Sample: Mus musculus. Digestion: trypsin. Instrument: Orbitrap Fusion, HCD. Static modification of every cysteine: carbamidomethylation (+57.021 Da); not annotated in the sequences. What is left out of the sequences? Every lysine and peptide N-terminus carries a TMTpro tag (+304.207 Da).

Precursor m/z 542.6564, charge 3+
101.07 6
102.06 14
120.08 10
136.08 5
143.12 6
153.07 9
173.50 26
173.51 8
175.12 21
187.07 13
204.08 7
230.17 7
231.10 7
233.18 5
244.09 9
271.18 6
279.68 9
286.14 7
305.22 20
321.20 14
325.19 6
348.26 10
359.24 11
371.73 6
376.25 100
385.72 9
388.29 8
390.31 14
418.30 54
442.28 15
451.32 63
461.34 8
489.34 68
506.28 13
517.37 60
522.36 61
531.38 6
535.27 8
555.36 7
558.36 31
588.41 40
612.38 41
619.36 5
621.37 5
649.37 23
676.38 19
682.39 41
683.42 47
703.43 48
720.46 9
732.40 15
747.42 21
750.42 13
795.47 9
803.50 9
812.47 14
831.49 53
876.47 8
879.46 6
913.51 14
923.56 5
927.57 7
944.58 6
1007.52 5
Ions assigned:
- y1, 451.32
- y2, 522.36
- y3, 682.39
- y4, 795.47
- b1, 418.30
- b2, 517.37
- b3, 588.41
- b4, 703.43
- b5, 831.49
- b6, 944.58
- a1, 390.31
- a5, 803.50
- internal VAD, 286.14
- Imm-Q, 101.07
- whole tag, 305.22
Interpretation: IVADQLCAK [99%]
PTMs: only the fixed ones | Formula: C59[13C]14H126N14[15N]4O20S | Calculated monoisotopic mass: 1624.9468 Da | Intensity explained: 40% | Bonds covered: 8 of 8 | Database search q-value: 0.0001 | Source protein: IST1 homolog (Ist1, Q9CX00) | Location: 119-127 | Residues whose order the peaks leave open: none
Probably co-isolated: AICTEAGLM(ox)ALR (3+, m/z 542.63): y1 175.12, y3 359.24, b2 489.34, y4 506.28, y5 619.36, b3 649.37, y6 676.38, y7 747.42, b4 750.42, y8 876.47, b5 879.46, b7 1007.52